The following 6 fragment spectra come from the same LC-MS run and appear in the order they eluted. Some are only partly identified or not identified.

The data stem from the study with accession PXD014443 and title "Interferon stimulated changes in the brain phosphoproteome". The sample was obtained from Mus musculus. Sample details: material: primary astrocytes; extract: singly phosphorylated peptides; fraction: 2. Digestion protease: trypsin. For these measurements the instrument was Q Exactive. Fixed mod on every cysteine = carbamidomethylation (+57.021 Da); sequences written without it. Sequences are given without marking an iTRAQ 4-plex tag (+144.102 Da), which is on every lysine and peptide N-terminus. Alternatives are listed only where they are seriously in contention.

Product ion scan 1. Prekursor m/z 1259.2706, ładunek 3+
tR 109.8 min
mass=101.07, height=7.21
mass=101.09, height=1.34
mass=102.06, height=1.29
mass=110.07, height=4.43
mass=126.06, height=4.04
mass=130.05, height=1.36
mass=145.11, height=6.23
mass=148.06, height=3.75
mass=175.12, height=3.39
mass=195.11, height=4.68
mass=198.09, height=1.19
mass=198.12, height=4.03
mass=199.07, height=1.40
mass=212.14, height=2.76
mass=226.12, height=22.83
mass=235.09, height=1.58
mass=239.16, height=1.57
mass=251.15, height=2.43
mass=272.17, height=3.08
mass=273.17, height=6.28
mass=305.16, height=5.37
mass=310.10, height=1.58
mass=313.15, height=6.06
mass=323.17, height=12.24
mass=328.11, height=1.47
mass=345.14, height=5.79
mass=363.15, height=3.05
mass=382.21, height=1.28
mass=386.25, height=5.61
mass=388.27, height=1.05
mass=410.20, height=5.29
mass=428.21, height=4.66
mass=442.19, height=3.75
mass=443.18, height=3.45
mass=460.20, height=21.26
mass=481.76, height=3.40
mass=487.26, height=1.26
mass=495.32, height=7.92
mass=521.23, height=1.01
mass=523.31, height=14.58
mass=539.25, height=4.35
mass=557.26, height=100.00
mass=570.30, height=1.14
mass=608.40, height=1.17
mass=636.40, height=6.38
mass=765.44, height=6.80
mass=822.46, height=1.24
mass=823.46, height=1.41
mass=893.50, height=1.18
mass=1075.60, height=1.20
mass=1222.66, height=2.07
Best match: QLHIEGASLELSDDDTESKTSDVNDTQPPQSE isolated at M+2 (prob. 80%); else QLHIEGASLELSDDDTESKTSDVN(deam)DTQPPQSE isolated at M+1 (prob. 5%)
A deamidated peptide is hard to tell from a heavier isotope of the unmodified one.
Protein match: Myosin-10 (Myh10, Q61879) | Protein's organism: Mus musculus | Precursor neutral mass: 3774.790 Da (M+2 peak)
Assignments (top candidate): y5+ 557.26, QP internal 226.12, y4+ 460.20, b3+ 523.31, QPP internal 323.17, a3+ 495.32, immonium Q 101.07, b5+ 765.44, b4+ 636.40, b1+ 273.17, whole tag 145.11, PQS internal 313.15, y3-H2O+ 345.14, b2+ 386.25, PPQS internal 410.20, PP internal 195.11, immonium H 110.07, y5-H2O+ 539.25, QP-CO internal 198.12, y1+ 148.06, y4-H2O+ 442.19, y4-NH3+ 443.18, b8-H2O++ 481.76, y3+ 363.15, LH internal 251.15, b10+ 1222.66, y2+ 235.09, b6+ M+1 823.46, y1-H2O+ 130.05, immonium E 102.06, b6+ 822.46, b9-H2O+ 1075.60, b7+ 893.50, a4+ 608.40

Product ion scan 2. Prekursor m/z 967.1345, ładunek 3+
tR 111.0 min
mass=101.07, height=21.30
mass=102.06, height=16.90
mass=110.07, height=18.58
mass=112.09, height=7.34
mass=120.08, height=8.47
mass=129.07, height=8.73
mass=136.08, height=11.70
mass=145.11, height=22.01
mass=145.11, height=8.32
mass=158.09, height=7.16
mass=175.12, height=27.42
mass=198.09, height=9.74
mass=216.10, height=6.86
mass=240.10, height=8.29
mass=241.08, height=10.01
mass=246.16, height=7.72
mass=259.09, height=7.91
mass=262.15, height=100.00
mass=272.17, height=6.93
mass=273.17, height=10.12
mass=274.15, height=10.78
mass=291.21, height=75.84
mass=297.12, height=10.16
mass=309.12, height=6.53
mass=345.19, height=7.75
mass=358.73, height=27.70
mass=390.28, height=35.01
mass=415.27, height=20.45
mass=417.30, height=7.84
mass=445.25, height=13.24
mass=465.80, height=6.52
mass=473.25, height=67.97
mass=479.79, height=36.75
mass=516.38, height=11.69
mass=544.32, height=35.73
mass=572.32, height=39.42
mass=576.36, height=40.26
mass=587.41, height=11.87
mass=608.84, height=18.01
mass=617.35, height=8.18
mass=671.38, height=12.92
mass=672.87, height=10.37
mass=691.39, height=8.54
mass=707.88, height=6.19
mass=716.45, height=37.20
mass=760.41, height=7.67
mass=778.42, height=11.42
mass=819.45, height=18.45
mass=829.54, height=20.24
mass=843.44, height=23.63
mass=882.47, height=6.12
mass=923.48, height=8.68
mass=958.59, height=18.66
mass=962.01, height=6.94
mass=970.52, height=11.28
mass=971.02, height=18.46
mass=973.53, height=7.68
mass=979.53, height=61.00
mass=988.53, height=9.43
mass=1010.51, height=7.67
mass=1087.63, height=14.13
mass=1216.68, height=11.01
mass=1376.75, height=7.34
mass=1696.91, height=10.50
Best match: KVAELEEEQSQGS(ph)SSYSDWVK isolated at M+1 (prob. 55%); else KVAELEEEQS(ph)QGSSSYSDWVK isolated at M+1 (prob. 20%); else KVAELEEEQSQGSSS(ph)YSDWVK isolated at M+1 (prob. 10%); else KVAELEEEQSQGSSSYS(ph)DWVK isolated at M+1 (prob. 10%)
Localization is not certain.
Protein match: Microtubule-associated protein 1A (Map1a, Q9QYR6) | Protein's organism: Mus musculus | Precursor neutral mass: 2898.382 Da (M+1 peak)
Assignments (top candidate): y1+ 291.21, y3+ 576.36, b4+ 716.45, b6++ 479.79, b7++ 544.32, y2+ 390.28, b4++ 358.73, b13-H3PO4++ 843.44, whole tag 145.11, immonium Q 101.07, b5++ 415.27, b5+ 829.54, b6+ 958.59, b8++ 608.84, immonium E 102.06, b7+ 1087.63, b3+ 587.41, immonium Y 136.08, b2+ 516.38, y5+ 778.42, b8+ 1216.68, b9++ 672.87, EE-H2O internal 241.08, QS-H2O internal 198.09, y6-H2O+ 923.48, y4+ 691.39, EE internal 259.09, b1+ 417.30, y7-H2O+ 1010.51, y5-H2O+ 760.41, QS internal 216.10

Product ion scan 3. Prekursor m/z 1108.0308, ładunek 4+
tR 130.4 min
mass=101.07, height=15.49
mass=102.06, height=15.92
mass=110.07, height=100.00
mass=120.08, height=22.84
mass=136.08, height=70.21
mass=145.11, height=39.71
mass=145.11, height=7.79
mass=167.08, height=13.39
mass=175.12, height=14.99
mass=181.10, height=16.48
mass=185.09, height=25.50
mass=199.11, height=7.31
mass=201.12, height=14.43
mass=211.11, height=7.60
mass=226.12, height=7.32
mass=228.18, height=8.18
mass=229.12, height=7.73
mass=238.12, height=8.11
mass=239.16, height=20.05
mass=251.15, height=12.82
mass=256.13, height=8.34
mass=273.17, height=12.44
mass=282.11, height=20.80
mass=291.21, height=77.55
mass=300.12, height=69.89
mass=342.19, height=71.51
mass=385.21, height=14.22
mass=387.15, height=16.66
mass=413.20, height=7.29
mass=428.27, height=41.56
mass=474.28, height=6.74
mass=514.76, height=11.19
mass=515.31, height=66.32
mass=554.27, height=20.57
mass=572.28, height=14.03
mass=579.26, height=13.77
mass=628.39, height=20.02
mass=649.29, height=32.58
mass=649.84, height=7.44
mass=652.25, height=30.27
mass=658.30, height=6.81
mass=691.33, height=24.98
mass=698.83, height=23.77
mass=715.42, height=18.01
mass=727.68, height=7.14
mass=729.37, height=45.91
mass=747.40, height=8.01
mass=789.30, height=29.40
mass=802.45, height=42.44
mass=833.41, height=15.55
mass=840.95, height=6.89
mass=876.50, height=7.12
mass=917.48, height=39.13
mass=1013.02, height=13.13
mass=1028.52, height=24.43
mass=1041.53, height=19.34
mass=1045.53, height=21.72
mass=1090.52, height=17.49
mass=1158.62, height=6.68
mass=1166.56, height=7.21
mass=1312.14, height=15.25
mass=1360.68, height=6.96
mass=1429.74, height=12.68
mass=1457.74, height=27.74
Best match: QS(ph)PDHPTLGASVLHITEN(deam)GPTEVDYSPSDIQDSSLSHK isolated at M+1 (prob. 85%)
Modifications: phosphorylation on S2 and deamidation on N18 | Protein match: Microtubule-associated protein 1B (Map1b, P14873) | Protein's organism: Mus musculus | Precursor neutral mass: 4428.094 Da (M+1 peak) | Stretches of unproven order: S2-D4, P6-G9, A10-S11, V12-G19, P20-S26, S28-D29
Assignments: immonium H 110.07, y1+ 291.21, b2-H3PO4+ 342.19, immonium Y 136.08, PSD internal 300.12, y3+ 515.31, y12++ 729.37, y6+ 802.45, y2+ 428.27, whole tag 145.11, y7+ 917.48, b11-H2O++ 649.29, b4+ 652.25, b5+ 789.30, y12+ 1457.74, SP internal 185.09, b5-H3PO4+ 691.33, y8-NH3+ 1028.52, b12-H2O++ 698.83, y8+ 1045.53, PSD-H2O internal 282.11, b4-H3PO4+ 554.27, y4+ 628.39, b19-H3PO4++ 1041.53, y5+ 715.42, b19++ 1090.52, SPSD internal 387.15, PT-H2O internal 181.10, immonium E 102.06, immonium Q 101.07, b24-H3PO4++ 1312.14, SL internal 201.12, b9++ 579.26, SP-H2O internal 167.08, b18-H3PO4++ 1013.02, LH internal 251.15, b13-H3PO4+ 1429.74, b1+ 273.17, y8-NH3++ 514.76, GPT internal 256.13, GPT-H2O internal 238.12, EV internal 229.12, EV-H2O internal 211.11, PT internal 199.11, PSDI internal 413.20, y11+ 1360.68, b11++ 658.30, y9+ 1158.62

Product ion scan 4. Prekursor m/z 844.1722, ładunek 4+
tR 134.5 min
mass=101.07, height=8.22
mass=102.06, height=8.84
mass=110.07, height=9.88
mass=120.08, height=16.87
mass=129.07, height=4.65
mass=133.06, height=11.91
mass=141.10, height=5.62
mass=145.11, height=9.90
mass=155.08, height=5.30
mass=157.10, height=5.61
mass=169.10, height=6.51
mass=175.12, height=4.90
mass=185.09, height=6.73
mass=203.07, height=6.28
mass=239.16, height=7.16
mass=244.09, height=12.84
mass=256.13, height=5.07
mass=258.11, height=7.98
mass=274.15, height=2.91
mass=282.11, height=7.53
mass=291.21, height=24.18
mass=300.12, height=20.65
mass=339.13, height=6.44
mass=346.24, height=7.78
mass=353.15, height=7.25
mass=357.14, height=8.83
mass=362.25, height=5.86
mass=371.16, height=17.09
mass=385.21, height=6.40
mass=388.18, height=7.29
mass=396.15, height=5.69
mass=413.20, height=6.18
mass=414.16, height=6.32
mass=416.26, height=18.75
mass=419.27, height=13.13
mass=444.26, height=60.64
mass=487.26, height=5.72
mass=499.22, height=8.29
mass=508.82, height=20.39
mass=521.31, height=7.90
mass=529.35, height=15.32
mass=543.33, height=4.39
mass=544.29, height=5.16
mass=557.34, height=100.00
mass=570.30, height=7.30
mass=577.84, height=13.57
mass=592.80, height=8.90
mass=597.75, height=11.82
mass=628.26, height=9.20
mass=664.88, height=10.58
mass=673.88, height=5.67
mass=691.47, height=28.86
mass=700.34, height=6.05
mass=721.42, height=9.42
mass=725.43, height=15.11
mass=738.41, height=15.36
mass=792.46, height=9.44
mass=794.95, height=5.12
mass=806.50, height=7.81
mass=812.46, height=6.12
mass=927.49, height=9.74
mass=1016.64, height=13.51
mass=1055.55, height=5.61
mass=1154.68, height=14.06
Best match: EGLLPASDQEAGGPSDIFSSSS(ph)PLDKGAK isolated at M+1 (prob. 90%)
Modifications: phosphorylation on S22 | Protein match: WASH complex subunit 2 (Washc2, Q6PGL7) | Protein's organism: Mus musculus | Precursor neutral mass: 3372.660 Da (M+1 peak) | Stretches of unproven order: G2-L3, P5-A6, E10-S22, P23-L24
Assignments: b4+ 557.34, b3+ 444.26, y4+ 691.47, y1+ 291.21, PSD internal 300.12, y7++ 508.82, a3+ 416.26, PASD internal 371.16, immonium F 120.08, a4+ 529.35, b6+ 725.43, y7+ 1016.64, y3+ 419.27, DQ internal 244.09, whole tag 145.11, b8+ 927.49, PASDQE internal 628.26, immonium E 102.06, GPSD internal 357.14, PASDQ internal 499.22, immonium Q 101.07, QE internal 258.11, y5+ 806.50, y4++ 346.24, PSD-H2O internal 282.11, PS internal 185.09, PA internal 169.10, SD internal 203.07, PSDI internal 413.20, b7+ 812.46, y2+ 362.25, y11-H3PO4++ 673.88, PA-CO internal 141.10, PS-CO internal 157.10, b9+ 1055.55, GP internal 155.08, PAS internal 256.13, AG internal 129.07, y8-H3PO4++ 543.33, b1+ 274.15

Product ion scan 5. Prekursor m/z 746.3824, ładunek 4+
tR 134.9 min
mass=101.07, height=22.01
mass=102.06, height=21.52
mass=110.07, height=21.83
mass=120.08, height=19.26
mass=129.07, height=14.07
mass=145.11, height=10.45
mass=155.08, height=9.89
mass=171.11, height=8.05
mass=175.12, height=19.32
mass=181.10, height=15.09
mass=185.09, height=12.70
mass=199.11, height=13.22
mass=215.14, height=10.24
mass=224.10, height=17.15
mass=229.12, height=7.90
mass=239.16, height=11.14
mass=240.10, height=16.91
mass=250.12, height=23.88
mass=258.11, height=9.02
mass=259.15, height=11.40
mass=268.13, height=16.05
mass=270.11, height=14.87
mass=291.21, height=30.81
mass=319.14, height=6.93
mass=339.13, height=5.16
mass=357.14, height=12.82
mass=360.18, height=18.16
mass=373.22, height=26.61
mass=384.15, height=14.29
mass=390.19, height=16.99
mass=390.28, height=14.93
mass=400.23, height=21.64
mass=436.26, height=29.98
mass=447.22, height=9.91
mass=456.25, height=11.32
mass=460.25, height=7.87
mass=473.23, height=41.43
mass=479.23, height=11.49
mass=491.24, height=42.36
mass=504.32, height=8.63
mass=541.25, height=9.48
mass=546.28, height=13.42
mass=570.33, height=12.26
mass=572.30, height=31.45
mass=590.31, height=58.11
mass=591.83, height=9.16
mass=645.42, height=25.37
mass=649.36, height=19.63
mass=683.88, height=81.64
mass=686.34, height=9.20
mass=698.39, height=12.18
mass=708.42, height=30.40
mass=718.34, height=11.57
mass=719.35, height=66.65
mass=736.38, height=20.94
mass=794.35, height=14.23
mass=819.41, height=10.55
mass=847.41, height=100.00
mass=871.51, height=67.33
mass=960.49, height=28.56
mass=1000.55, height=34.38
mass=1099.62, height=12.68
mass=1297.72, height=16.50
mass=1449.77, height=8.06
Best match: NMTVEQLLTGSPTS(ph)PTVEPEKPTR isolated at M+2 (prob. 85%); else NMTVEQLLTGS(ph)PTSPTVEPEKPTR isolated at M+2 (prob. 10%)
Localization is not certain.
Modifications: phosphorylation on S14 | Protein match: (E3-independent) E2 ubiquitin-conjugating enzyme UBE2O (Ube2o, Q6ZPJ3) | Protein's organism: Mus musculus | Precursor neutral mass: 2981.500 Da (M+2 peak) | Stretches of unproven order: L8-S14, P15-T16, P19-E20, P22-T23
Assignments (top candidate): b6+ 847.41, y11-H3PO4++ 683.88, y6+ 871.51, b5+ 719.35, b4+ 590.31, b3+ 491.24, b3-H2O+ 473.23, y7+ 1000.55, b4-H2O+ 572.30, y6++ 436.26, b7+ 960.49, y3+ 373.22, y4+ 645.42, immonium Q 101.07, immonium E 102.06, y10++ 649.36, y1+ 175.12, b2+ 390.19, EQ-H2O internal 240.10, y10+ 1297.72, PT-H2O internal 181.10, PT internal 199.11, SP internal 185.09, y8+ 1099.62, b1+ 259.15, a6+ 819.41, whole tag 145.11, LT internal 215.14, y9-H2O++ 591.83, EQ internal 258.11, PT-CO internal 171.11, VE internal 229.12

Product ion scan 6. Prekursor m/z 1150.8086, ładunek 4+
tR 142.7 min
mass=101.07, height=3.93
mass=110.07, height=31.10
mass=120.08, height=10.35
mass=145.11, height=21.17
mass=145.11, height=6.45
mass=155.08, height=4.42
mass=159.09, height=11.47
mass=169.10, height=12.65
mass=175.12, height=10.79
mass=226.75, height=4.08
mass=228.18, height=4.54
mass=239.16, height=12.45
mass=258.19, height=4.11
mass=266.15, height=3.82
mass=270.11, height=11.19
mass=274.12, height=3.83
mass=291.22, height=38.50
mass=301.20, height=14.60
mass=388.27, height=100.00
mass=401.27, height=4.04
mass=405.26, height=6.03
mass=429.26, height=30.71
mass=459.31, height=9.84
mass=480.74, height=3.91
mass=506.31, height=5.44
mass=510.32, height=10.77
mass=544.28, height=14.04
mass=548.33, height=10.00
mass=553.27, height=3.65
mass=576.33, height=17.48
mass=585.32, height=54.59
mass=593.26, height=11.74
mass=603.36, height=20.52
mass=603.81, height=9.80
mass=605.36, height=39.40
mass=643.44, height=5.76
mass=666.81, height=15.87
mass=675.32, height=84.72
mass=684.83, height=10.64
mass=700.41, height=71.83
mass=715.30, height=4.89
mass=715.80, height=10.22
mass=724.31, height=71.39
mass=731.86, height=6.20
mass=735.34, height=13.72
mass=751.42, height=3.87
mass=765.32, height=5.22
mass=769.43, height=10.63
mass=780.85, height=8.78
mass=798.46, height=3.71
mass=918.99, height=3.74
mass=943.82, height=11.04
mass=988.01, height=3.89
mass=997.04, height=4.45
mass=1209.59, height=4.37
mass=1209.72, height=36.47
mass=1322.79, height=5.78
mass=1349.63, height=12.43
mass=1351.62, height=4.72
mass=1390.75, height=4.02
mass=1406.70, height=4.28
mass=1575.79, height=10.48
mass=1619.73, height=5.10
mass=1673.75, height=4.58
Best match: TRGGS(ph)PYNQFDIIPGDTLGGHTGPAGDSWLPAKS(ph)PPTNK isolated at M+1 (prob. 80%); else T(ph)RGGSPYNQFDIIPGDTLGGHTGPAGDSWLPAKS(ph)PPTNK isolated at M+1 (prob. 10%)
Localization is not certain.
Protein match: Trinucleotide repeat-containing gene 6B protein (Tnrc6b, Q8BKI2) | Protein's organism: Mus musculus | Precursor neutral mass: 4599.205 Da (M+1 peak)
Assignments (top candidate): b11-H3PO4++ 675.32, y5+ 700.41, b11++ 724.31, b5-H3PO4+ 585.32, y9-H3PO4++ 605.36, y1+ 291.22, y9-H3PO4+ 1209.72, immonium H 110.07, whole tag 145.11, y4+ 603.36, b9-H3PO4++ 544.28, PA internal 169.10, b11-H3PO4+ 1349.63, b9++ 593.26, immonium W 159.09, PGD internal 270.11, y6-H3PO4+ 769.43, b13-H3PO4+ 1575.79, immonium F 120.08, b11-NH3++ 715.80, b12++ 780.85, b12-H3PO4++ 731.86, y2+ 405.26, y3+ 506.31, PYNQFD internal 765.32, b11-H2O++ 715.30, y17-H3PO4++ 997.04, PG internal 155.08, immonium Q 101.07, SW internal 274.12, y12-H3PO4++ 798.46